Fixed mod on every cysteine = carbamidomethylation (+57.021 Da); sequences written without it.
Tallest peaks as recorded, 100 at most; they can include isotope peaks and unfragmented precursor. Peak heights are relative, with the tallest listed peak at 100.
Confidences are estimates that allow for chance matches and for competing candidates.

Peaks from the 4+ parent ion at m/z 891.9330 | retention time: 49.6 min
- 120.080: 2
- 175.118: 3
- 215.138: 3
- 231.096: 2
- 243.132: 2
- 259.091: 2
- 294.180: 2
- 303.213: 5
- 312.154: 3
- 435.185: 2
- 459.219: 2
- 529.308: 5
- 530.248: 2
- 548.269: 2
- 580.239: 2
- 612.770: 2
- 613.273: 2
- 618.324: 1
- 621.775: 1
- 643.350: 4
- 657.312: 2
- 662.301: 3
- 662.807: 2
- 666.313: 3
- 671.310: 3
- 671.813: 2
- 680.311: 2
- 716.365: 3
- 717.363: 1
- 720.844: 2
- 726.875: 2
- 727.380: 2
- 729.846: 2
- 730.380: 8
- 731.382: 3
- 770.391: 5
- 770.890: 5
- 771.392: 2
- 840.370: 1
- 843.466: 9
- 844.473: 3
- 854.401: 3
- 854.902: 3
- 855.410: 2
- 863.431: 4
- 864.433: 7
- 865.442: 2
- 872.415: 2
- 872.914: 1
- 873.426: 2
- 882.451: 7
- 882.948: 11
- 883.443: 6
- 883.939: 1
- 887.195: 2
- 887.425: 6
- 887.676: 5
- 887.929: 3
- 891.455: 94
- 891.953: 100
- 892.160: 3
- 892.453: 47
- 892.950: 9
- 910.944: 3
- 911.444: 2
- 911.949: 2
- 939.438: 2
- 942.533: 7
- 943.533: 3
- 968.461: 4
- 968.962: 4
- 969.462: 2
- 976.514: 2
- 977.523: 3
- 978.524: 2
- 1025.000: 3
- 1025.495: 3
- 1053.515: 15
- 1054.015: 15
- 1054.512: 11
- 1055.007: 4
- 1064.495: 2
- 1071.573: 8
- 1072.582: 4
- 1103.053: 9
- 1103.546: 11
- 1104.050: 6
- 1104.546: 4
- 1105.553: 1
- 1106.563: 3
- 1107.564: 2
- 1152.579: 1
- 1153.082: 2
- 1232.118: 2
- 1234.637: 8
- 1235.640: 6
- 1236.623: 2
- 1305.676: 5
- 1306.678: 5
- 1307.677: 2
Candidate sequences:
* (+42.01)-EYHPDKNPNAGDKFKEISFAYEVLSNPEKR (confidence 90%)
Elemental formula: C160H238N42O51
Error: -8.2 ppm
Cleavages seen: 12 of 29
Organism: Homo sapiens
Observed mass: 3563.703 Da
Residues whose order the peaks leave open: E1-I17, P27-E28
Fragment matches: 120.080 imm(F), 175.118 y1, 303.213 y2, 529.308 y4, 643.350 y5, 666.313 int PDKNPN, 726.875 y12^2, 727.380 y12^2 iso1, 730.380 y6, 731.382 y6 iso1, 770.391 y13^2, 770.890 y13^2 iso1, 771.392 y13^2 iso2, 843.466 y7, 844.473 y7 iso1, 882.451 y15-18^2, 882.948 y15-17^2, 883.443 y15-17^2 iso1, 883.939 y15-17^2 iso2, 887.676 parent-17^4, 887.929 parent-17^4 iso1, 942.533 y8, 943.533 y8 iso1, 1071.573 y9, 1072.582 y9 iso1, 1234.637 y10, 1235.640 y10 iso1, 1305.676 y11, 1306.678 y11 iso1, 1307.677 y11 iso2

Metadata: The sample is from Homo sapiens. The digesting enzyme was trypsin. Fragmentation = HCD.